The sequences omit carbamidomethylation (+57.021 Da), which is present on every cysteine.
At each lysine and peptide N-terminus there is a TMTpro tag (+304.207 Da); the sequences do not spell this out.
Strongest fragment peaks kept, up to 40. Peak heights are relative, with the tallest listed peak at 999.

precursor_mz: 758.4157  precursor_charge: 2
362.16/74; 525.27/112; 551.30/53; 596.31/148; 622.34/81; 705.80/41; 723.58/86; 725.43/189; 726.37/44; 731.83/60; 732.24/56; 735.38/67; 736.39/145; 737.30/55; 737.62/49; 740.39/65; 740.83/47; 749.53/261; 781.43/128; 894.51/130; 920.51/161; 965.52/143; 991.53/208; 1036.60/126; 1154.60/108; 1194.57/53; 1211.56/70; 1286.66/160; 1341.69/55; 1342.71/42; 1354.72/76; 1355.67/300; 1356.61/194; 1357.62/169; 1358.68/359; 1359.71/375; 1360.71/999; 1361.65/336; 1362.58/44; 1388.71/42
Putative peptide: GYAGQIAAGTFR
Confidence: 99%
Modified residues: only the fixed ones
Molecular formula: C62[13C]7H107N17[15N]2O19
Theoretical neutral mass: 1514.8166 Da
Precursor error: +0.2 ppm
Intensity explained: 33%
Bond coverage: 9 of 11
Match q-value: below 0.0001
Neutral mass: 1514.817 Da
Peak labels:
362.16/74 = b1; 525.27/112 = b2; 551.30/53 = y5; 596.31/148 = b3; 622.34/81 = y6; 705.80/41 = none; 723.58/86 = none; 725.43/189 = none; 726.37/44 = none; 731.83/60 = none; 732.24/56 = none; 735.38/67 = y7; 736.39/145 = none; 737.30/55 = none; 737.62/49 = none; 740.39/65 = none; 740.83/47 = none; 749.53/261 = precursor-H2O(2+); 781.43/128 = b5; 894.51/130 = b6; 920.51/161 = y9; 965.52/143 = b7; 991.53/208 = y10; 1036.60/126 = b8; 1154.60/108 = y11; 1194.57/53 = b10; 1211.56/70 = none; 1286.66/160 = none; 1341.69/55 = b11; 1342.71/42 = b11 isotope; 1354.72/76 = none; 1355.67/300 = none; 1356.61/194 = none; 1357.62/169 = none; 1358.68/359 = none; 1359.71/375 = none; 1360.71/999 = none; 1361.65/336 = none; 1362.58/44 = none; 1388.71/42 = none

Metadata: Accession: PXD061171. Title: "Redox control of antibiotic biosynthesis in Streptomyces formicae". Species of origin: Streptomyces formicae. Recorded for this sample: material: whole-cell biomass; medium: SFM agar; time: 5 days growth. enzyme=trypsin. Tandem mass spectra were obtained on Orbitrap Eclipse by means of CID fragmentation. Fragment tolerance: 0.5 m/z.